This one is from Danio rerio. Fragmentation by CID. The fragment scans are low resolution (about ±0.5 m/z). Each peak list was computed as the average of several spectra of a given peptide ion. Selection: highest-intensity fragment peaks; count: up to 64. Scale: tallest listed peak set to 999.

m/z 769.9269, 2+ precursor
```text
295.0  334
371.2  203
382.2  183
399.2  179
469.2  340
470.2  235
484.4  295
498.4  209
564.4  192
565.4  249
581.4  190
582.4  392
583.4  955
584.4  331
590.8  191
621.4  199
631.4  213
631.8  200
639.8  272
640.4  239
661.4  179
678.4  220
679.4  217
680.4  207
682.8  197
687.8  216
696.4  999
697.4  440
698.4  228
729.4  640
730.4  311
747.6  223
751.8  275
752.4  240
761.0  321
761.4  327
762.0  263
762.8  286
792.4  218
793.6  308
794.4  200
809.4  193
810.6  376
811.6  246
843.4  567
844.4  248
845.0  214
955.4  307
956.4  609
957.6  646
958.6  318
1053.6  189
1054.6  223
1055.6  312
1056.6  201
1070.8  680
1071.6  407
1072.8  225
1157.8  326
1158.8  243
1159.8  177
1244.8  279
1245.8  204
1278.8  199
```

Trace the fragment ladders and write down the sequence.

For the precursor at m/z 769.9269 in charge state 2+, the neutral mass is 1537.839 Da.

y ladder (C-terminus first), start = water + proton (19.018):
y? 382.2: +363.2 = a gap, not read here
y? 469.2: +87.0 = S
y? 582.4: +113.2 = L/I
y? 729.4: +147.0 = F
y? 843.4: +114.0 = N
y? 956.4: +113.0 = L/I
y? 1055.6: +99.2 = V
The whole peptide (MH+) lies 483.2 above the last y ion, matching a gap, not read here

For the b series, read from the N-terminus and start from a proton (1.007):
b? 371.2: +370.2 = a gap, not read here
b? 484.4: +113.2 = L/I
b? 583.4: +99.0 = V
b? 810.6: +227.2 = a gap consistent with A + R, or K/Q + V, or L/I + N
b? 957.6: +147.0 = F
b? 1070.8: +113.2 = L/I
b? 1157.8: +87.0 = S
b? 1244.8: +87.0 = S
Step from the last b ion to MH+ less water: 276.0 = a gap consistent with E + F, or E + M(+15.99), or L/I + Y

Together the steps give [370.2]LVLNFLSS[276.0], with each open stretch written as its mass. Each L may be isoleucine.

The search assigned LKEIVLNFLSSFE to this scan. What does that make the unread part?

370.2: LKE, 370.222 by calculation
276.0: FE, 276.111 by calculation
Whole peptide: calculated 1537.839 Da, measured 1537.839.

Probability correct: 99%
Peak labels:
| m/z | ion |
|---|---|
| 371.2 | b3 |
| 382.2 | y3 |
| 469.2 | y4 |
| 484.4 | b4 |
| 565.4 | b5-H2O |
| 582.4 | y5 |
| 583.4 | b5 |
| 584.4 | b5+i |
| 696.4 | b6 or b12^2 |
| 729.4 | y6 |
| 730.4 | y6+i |
| 761.0 | p-H2O^2 |
| 810.6 | b7 |
| 811.6 | b7+i |
| 843.4 | y7 |
| 844.4 | y7+i |
| 956.4 | y8 |
| 957.6 | b8 |
| 958.6 | b8+i |
| 1053.6 | b9-NH3 |
| 1055.6 | y9 |
| 1056.6 | y9+i |
| 1070.8 | b9 |
| 1157.8 | b10 |
| 1158.8 | b10+i |
| 1244.8 | b11 |
| 1245.8 | b11+i |